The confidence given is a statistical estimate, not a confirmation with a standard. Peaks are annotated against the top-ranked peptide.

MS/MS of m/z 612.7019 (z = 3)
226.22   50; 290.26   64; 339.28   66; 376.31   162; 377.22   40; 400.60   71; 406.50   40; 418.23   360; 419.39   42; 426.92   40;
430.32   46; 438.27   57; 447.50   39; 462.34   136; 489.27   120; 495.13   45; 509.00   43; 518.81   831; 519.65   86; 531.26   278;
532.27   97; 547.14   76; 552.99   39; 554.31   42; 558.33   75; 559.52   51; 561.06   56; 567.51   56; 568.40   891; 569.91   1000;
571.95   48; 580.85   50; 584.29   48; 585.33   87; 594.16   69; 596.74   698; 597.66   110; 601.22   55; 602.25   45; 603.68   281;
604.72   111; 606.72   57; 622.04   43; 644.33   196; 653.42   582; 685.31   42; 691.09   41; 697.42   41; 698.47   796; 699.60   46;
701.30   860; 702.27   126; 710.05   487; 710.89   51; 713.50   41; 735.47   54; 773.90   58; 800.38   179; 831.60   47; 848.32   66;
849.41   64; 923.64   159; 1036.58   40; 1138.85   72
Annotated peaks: y2 290.26 | y3 418.23 | y3 iso1 419.39 | b7(2+) 462.34 | b8(2+) 518.81 | y4 531.26 | y4 iso1 532.27 | b9(2+) 568.40 | y10(2+) 569.91 | b4 585.33 | b10(2+) 596.74 | y5 644.33 | b11(2+) 653.42 | b5 698.47 | b5 iso1 699.60 | y6 701.30 | y6 iso1 702.27 | b12(2+) 710.05 | y7 800.38 | b14(2+) 831.60 | b7 923.64 | b8 1036.58
Peptide call: [TMT6plex]-AQVGLPQLVGLLQDR
Probability: 0.99
Mods: a TMT 6/10/11-plex tag on the N-terminus; Theoretical neutral mass: 1835.0832 Da; Intensity explained: 74%; Backbone bonds with an ion: 10 of 14; Protein match: Xanthine dehydrogenase (PAPYR_7178, A0ABQ8UI25); Protein's organism: Paratrimastix pyriformis; Neutral mass: 1835.084 Da; Residues whose order the peaks leave open: A1-G4, P6-Q7

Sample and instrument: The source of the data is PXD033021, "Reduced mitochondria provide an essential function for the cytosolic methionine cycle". The sample material stems from Paratrimastix pyriformis. Sample details: material: cells; tmt channels: differential centrifugation subcellular fractions (LOPIT). Cleavage enzyme: trypsin. How were the spectra acquired? On Orbitrap Fusion, using CID. MS2 resolution: low (0.5 m/z tolerance).